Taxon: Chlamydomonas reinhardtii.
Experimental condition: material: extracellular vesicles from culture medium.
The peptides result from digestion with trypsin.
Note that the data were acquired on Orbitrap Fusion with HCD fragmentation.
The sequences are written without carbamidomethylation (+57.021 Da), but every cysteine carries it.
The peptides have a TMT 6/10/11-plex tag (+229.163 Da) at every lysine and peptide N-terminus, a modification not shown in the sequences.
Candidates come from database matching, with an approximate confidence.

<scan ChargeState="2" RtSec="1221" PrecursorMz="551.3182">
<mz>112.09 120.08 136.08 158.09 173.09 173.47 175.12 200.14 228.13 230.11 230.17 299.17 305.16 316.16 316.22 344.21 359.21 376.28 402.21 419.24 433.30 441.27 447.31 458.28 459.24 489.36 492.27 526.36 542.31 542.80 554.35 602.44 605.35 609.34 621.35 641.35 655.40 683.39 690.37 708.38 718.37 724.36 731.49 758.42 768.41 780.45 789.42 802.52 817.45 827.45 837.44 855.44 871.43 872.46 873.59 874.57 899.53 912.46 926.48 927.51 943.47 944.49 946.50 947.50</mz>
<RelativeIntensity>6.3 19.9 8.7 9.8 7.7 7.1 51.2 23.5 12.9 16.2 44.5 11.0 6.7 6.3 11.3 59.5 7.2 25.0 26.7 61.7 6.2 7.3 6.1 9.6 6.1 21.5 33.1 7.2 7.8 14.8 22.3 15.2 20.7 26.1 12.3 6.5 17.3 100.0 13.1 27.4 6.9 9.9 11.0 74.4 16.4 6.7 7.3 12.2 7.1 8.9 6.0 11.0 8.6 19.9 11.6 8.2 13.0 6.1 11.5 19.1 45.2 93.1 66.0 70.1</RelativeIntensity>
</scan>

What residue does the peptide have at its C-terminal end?
Arginine, R.

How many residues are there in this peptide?
7 residues in total.

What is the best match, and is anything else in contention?
NPLEPFR (prob. 0.98)

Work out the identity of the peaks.
mz,ion
683.39,b4
758.42,y6
419.24,y3
344.21,b1
175.12,y1
230.17,tag ion
402.21,y3-NH3
554.35,b3
120.08,imm(F)
927.51,b6
655.40,a4
542.80,precursor-NH3²⁺
899.53,a6
316.22,a1
158.09,y1-NH3
542.31,precursor-H2O²⁺
441.27,b2
526.36,a3
305.16,y2-NH3
780.45,b5
112.09,imm(R-NH3)

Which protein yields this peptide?
Tr-type G domain-containing protein (CHLRE_06g284750v5, A0A2K3DPW5), residues 372 to 378.

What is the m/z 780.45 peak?
m/z 780.45 is assigned as b5, that is, the first 5 residues (NPLEP), charge 1+.